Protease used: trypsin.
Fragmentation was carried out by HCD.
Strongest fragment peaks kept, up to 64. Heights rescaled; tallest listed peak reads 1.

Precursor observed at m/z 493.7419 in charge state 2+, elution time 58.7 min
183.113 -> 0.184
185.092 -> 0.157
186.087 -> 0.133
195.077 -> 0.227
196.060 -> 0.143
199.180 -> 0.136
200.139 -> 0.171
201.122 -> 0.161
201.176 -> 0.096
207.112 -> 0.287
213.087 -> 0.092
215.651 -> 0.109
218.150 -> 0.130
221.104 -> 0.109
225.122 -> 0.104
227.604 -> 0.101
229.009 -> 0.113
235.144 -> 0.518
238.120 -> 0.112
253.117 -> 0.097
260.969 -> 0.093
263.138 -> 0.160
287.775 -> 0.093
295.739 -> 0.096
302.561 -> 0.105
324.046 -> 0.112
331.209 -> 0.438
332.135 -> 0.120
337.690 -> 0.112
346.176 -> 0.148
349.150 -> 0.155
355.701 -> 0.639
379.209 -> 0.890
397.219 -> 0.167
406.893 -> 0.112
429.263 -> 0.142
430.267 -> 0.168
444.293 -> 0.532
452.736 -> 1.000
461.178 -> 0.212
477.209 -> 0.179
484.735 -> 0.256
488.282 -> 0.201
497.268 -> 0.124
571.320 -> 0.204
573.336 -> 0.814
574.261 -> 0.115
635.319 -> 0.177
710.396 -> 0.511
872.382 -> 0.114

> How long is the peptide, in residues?
It has 8 residues.

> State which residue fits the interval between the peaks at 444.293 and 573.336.
The spacing comes out at 129.043. That corresponds to glutamate (E), residue mass 129.043.

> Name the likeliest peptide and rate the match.
EM[+15.9949]HELGVR
Match probability: 0.95

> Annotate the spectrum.
213.087 b2-CH4SO | 331.209 y3 | 355.701 y6 2+ | 444.293 y4 | 484.735 p-H2O 2+ | 573.336 y5 | 710.396 y6

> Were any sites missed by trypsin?
Zero missed sites.

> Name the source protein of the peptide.
CRISPR-associated protein, CT1975 family (CT1975, Q8KB23), residues 57 to 64.

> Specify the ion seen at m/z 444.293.
It is y4 at m/z 444.293: the last 4 residues (LGVR), charge 1+.